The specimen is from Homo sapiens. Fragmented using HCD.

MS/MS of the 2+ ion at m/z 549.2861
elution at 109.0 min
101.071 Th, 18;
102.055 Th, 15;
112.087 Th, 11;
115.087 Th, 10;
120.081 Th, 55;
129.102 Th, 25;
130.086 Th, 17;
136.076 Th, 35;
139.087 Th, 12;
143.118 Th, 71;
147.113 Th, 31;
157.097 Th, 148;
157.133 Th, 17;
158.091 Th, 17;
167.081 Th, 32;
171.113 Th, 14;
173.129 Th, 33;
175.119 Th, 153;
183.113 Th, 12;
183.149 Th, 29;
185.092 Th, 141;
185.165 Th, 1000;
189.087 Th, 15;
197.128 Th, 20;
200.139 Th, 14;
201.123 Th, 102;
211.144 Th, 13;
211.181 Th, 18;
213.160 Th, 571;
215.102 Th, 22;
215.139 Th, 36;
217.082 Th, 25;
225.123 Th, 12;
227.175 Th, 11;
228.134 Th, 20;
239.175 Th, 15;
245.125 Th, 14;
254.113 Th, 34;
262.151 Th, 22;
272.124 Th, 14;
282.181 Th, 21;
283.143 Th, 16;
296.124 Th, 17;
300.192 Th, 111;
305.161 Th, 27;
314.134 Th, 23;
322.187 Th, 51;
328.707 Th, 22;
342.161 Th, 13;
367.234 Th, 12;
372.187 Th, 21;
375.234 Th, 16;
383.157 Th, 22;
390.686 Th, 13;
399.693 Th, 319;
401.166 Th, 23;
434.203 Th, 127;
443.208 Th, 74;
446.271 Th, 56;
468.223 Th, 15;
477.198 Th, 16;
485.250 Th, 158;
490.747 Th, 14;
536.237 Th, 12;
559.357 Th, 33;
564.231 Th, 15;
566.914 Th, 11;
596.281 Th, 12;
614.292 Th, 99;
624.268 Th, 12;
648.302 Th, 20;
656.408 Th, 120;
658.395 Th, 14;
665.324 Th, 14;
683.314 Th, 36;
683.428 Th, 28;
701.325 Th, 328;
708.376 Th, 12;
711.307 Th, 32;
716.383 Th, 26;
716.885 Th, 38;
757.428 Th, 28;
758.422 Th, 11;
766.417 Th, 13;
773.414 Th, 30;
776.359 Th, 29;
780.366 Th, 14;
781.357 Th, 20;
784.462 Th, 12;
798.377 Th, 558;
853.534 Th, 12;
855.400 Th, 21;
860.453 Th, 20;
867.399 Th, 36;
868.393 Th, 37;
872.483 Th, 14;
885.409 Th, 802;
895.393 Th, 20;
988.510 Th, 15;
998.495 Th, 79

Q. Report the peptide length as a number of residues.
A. 9 residues long.

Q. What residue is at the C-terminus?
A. That is arginine (R).

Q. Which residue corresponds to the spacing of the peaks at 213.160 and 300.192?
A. The gap comes to 87.032. The residue that fits is serine (S), residue mass 87.032.

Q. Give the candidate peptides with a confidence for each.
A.
1. VLSPSEYFR, 99%

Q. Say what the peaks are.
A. a_2 = 185.17; y_7 = 885.41; b_2 = 213.16; y_6 = 798.38; y_5 = 701.33; y_6++ = 399.69; y_3 = 485.25; y_1 = 175.12; int. SP-CO = 157.10; int. SP = 185.09; y_7-H2O++ = 434.20; b_3 = 300.19; int. LS = 201.12; y_4 = 614.29; y_8 = 998.50; y_7++ = 443.21; imm. F = 120.08; y_2 = 322.19; y_5-H2O = 683.31; y_7-H2O = 867.40; imm. Y = 136.08; int. SPS-H2O = 254.11; int. LS-CO = 173.13; int. SP-H2O = 167.08; y_2-NH3 = 305.16; int. SE = 217.08; int. PSE = 314.13; int. SPSE = 401.17; b_3-H2O = 282.18; y_6-NH3 = 781.36; int. PSE-H2O = 296.12; y_1-NH3 = 158.09; int. PSEY = 477.20; imm. E = 102.06; int. SE-CO = 189.09; y_3-NH3 = 468.22; int. SPS = 272.12; y_8-H2O++ = 490.75; y_6-H2O = 780.37; y_5-H2O++ = 342.16; y_6-H2O++ = 390.69; int. PSEYF = 624.27; int. LS-H2O = 183.11; y_4-H2O = 596.28; imm. R-NH3 = 112.09

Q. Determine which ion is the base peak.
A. The identity of the m/z 185.165 peak is a_2: the first 2 residues (VL), charge 1+, minus CO.

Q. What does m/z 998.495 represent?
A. mz=998.495; ion=y_8; description=the last 8 residues (LSPSEYFR), charge 1+

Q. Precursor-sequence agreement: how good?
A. The deviation from the calculated m/z of 549.2849 is +2.1 ppm.

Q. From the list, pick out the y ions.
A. y1, y2, y3, y4, y5, y6, y7 and y8.